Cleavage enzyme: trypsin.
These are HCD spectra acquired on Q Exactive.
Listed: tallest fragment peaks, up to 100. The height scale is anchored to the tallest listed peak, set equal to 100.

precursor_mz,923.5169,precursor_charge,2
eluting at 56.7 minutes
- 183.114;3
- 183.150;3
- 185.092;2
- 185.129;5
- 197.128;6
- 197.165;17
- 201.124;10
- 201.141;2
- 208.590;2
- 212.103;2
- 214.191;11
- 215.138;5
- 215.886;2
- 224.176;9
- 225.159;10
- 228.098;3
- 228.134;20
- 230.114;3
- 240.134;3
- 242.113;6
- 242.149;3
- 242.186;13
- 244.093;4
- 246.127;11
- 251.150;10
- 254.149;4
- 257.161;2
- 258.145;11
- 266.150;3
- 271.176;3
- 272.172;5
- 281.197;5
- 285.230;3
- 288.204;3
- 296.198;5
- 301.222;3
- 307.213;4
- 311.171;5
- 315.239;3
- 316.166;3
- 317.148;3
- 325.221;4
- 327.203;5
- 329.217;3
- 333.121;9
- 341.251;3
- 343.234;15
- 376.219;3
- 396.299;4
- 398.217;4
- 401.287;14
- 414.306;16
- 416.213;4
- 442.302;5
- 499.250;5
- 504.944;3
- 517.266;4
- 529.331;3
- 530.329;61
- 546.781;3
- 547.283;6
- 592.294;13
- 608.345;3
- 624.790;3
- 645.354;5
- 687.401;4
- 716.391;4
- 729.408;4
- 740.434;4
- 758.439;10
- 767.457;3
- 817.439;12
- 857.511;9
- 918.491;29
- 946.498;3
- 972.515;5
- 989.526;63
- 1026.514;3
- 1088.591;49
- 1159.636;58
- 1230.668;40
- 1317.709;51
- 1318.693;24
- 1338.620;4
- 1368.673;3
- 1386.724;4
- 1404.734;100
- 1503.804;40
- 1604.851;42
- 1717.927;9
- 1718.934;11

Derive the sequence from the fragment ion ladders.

Precursor neutral mass is 1845.019 Da (m/z 923.5169, charge state 2+).

From the C-terminus, the y series, with water plus one proton (19.018) as its origin:
y2 288.204: +269.186 = a gap, perhaps L/I + R
y3 401.287: +113.083 = L/I
y4 530.329: +129.042 = E
y5 645.354: +115.025 = D
y6 716.391: +71.037 = A
y7 817.439: +101.048 = T
y8 918.491: +101.052 = T
y9 989.526: +71.035 = A
y10 1088.591: +99.065 = V
y11 1159.636: +71.045 = A
y12 1230.668: +71.032 = A
y13 1317.709: +87.041 = S
y14 1404.734: +87.025 = S
y15 1503.804: +99.070 = V
y16 1604.851: +101.047 = T
y17 1717.927: +113.076 = L/I
Remainder from the last y ion to MH+: 128.10 = K

Series: b; read from: N-terminus; start: a proton (1.007):
b2 242.186: +241.179 = a gap, perhaps K + L/I
b3 343.234: +101.048 = T
b4 442.302: +99.068 = V
b5 529.331: +87.029 = S
b7 687.401: +158.070 = a gap, perhaps A + S, or G + T
b8 758.439: +71.038 = A
b9 857.511: +99.072 = V

These singly charged ions give only part of the sequence: KLTVSSAAVATTADEL[gap 269.186]. L = Leu or Ile.

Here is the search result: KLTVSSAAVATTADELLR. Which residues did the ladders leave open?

The gap of 269.186 is LR, calculated 269.185.
Total: 1845.021 Da calculated, 1845.019 Da from the precursor.

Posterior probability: 0.99
Ion assignments: 183.114 internal-TV-H2O, 197.128 internal-LT-H2O, 201.124 internal-TV, 212.103 internal-SAA-H2O, 214.191 a2, 215.138 internal-LT, 224.176 b2-H2O, 225.159 b2-NH3, 230.114 internal-SAA, 242.149 internal-AAV, 242.186 b2, 271.176 y2-NH3, 288.204 y2, 315.239 a3, 317.148 internal-SSAA, 325.221 b3-H2O, 343.234 b3, 401.287 y3, 414.306 a4, 442.302 b4, 529.331 b5, 530.329 y4, 645.354 y5, 687.401 b7, 716.391 y6, 740.434 b8-H2O, 758.439 b8, 817.439 y7, 857.511 b9, 918.491 y8, 989.526 y9, 1088.591 y10, 1159.636 y11, 1230.668 y12, 1317.709 y13, 1386.724 y14-H2O, 1404.734 y14, 1503.804 y15, 1604.851 y16, 1717.927 y17, 1718.934 y17 13C